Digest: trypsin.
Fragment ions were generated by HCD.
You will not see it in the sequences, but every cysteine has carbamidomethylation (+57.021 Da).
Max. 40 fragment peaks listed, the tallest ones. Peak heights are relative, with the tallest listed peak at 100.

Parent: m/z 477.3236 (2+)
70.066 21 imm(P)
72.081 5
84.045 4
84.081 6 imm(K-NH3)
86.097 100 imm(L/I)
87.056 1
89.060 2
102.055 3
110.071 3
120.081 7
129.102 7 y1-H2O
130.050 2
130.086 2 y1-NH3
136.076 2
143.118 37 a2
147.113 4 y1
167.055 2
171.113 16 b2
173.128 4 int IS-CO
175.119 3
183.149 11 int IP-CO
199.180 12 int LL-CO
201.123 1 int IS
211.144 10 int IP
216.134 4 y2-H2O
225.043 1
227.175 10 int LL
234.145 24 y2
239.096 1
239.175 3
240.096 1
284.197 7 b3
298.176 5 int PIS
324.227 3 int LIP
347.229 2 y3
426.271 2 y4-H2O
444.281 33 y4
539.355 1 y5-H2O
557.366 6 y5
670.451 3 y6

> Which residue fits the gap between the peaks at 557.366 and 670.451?
That is a gap of 113.085, so it matches leucine or isoleucine (L/I) (residue mass 113.084).

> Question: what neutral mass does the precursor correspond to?
952.633 Da, where the mass equals 2 times (m/z − 1.00728).

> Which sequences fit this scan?
GLLLIPISK
Probability correct: 0.99
Close rivals: none in contention